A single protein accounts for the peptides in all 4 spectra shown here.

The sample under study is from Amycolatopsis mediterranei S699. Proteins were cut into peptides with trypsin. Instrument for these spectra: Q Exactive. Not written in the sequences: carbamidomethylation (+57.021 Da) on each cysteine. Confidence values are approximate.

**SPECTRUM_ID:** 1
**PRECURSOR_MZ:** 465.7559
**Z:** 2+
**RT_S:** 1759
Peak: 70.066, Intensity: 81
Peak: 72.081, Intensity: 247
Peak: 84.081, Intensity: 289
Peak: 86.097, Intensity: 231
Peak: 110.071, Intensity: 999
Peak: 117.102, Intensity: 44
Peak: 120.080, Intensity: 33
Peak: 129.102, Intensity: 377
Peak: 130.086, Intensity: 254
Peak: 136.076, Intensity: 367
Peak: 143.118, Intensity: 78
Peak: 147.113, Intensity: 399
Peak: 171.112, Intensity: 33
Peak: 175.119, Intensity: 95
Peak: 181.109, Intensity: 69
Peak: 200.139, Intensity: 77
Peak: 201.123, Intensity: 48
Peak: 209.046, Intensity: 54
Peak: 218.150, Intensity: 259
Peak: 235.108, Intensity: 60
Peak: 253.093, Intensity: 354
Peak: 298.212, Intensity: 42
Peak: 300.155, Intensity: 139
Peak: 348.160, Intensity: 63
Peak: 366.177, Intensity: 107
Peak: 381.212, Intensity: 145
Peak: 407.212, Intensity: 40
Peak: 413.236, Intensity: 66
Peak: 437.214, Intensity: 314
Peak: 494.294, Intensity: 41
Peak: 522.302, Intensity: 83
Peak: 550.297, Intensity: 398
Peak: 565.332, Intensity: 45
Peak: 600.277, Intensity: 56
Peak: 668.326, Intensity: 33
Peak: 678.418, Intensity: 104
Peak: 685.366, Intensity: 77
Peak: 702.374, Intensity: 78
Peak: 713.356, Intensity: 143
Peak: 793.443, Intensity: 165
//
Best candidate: HDLALYAK - near certain
Fragment assignments:
84.081  imm. K-NH3
86.097  imm. L/I
110.071  imm. H
129.102  y1-H2O
130.086  y1-NH3
136.076  imm. Y
147.113  y1
200.139  y2-H2O
201.123  y2-NH3
218.150  y2
235.108  int. YA
253.093  b2
298.212  int. LAL
300.155  int. DLA
366.177  b3
381.212  y3
413.236  int. DLAL
437.214  b4
494.294  y4
522.302  a5
550.297  b5
565.332  y5
678.418  y6
685.366  a6
713.356  b6
793.443  y7

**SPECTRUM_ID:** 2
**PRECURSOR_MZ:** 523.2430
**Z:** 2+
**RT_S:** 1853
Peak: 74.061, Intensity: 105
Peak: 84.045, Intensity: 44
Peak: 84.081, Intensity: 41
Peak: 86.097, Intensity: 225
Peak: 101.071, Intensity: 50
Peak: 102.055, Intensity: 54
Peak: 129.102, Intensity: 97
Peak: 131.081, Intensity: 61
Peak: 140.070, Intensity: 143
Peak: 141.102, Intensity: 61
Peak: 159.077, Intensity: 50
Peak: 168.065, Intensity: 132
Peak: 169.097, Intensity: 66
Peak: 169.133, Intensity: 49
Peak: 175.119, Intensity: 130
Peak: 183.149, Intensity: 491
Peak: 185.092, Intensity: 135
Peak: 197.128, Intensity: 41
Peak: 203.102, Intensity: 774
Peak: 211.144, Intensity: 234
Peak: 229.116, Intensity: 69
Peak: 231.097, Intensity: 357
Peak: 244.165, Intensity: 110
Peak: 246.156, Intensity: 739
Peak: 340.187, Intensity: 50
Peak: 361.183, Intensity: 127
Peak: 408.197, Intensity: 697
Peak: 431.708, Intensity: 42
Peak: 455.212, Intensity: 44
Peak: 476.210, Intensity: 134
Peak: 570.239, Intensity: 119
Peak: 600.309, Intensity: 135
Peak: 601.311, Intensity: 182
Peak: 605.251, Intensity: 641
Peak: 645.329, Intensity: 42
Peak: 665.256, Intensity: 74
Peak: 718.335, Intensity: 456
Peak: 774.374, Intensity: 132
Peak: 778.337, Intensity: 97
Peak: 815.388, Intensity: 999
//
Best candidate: TEPLEDDAR - near certain
Fragment assignments:
74.061  a1
84.045  imm. E-H2O
86.097  imm. L/I
102.055  imm. E
175.119  y1
183.149  int. PL-CO
203.102  a2
211.144  int. PL
231.097  b2
246.156  y2
340.187  int. EPL
361.183  y3
408.197  y7++
455.212  int. PLED
476.210  y4
570.239  int. PLEDD
605.251  y5
718.335  y6
815.388  y7

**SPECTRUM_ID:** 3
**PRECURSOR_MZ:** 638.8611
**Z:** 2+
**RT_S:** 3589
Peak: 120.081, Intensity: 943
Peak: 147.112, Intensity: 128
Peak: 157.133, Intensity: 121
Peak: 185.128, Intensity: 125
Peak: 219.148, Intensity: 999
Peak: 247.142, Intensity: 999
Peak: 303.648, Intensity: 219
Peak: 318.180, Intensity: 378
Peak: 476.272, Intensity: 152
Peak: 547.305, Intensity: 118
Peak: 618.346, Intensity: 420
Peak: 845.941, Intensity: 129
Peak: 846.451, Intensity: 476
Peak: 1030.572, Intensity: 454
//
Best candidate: VFALDLAASIEK - near certain
Fragment assignments:
120.081  imm. F
147.112  y1
157.133  int. AL-CO
185.128  int. AL
219.148  a2
247.142  b2
318.180  b3
476.272  y4
547.305  y5
618.346  y6
846.451  y8
1030.572  y10

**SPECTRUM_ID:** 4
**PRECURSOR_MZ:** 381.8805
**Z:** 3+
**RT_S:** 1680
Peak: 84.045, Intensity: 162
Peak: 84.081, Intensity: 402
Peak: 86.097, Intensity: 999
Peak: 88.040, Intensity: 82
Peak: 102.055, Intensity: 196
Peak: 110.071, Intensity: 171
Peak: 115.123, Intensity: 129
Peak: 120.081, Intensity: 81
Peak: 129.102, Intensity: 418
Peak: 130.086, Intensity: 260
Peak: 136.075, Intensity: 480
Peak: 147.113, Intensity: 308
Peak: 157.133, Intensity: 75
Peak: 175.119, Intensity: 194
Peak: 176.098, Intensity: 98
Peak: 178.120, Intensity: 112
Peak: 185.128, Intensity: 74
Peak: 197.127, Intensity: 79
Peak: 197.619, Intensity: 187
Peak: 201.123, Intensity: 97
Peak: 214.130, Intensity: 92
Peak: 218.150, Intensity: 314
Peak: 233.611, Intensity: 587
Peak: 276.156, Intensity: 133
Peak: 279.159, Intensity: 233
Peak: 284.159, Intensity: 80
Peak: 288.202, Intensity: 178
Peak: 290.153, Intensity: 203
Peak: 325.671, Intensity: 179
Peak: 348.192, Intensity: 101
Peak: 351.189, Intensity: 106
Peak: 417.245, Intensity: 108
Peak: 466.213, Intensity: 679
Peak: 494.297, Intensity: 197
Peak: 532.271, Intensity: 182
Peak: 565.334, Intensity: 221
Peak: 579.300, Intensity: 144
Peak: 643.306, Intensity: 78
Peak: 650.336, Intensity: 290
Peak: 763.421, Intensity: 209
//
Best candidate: GRHDLALYAK - near certain
Fragment assignments:
84.081  imm. K-NH3
86.097  imm. L/I
88.040  imm. D
110.071  imm. H
129.102  y1-H2O
130.086  y1-NH3
136.075  imm. Y
147.113  y1
157.133  int. LA-CO
176.098  b3++
185.128  int. LA
201.123  y2-NH3
214.130  b2
218.150  y2
233.611  b4++
290.153  b5++
325.671  b6++
348.192  int. ALY
351.189  b3
466.213  b4
494.297  y4
565.334  y5
579.300  b5
650.336  b6
763.421  b7

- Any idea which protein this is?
  Short-chain dehydrogenase/reductase SDR (RAM_00525, A0A9R0NQ72).

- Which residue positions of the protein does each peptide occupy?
  VFALDLAASIEK (32-43), GRHDLALYAK (97-106), HDLALYAK (99-106), TEPLEDDAR (129-137).

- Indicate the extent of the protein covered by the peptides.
  Of the 252 residues in the protein, the peptides cover 31, or 12%.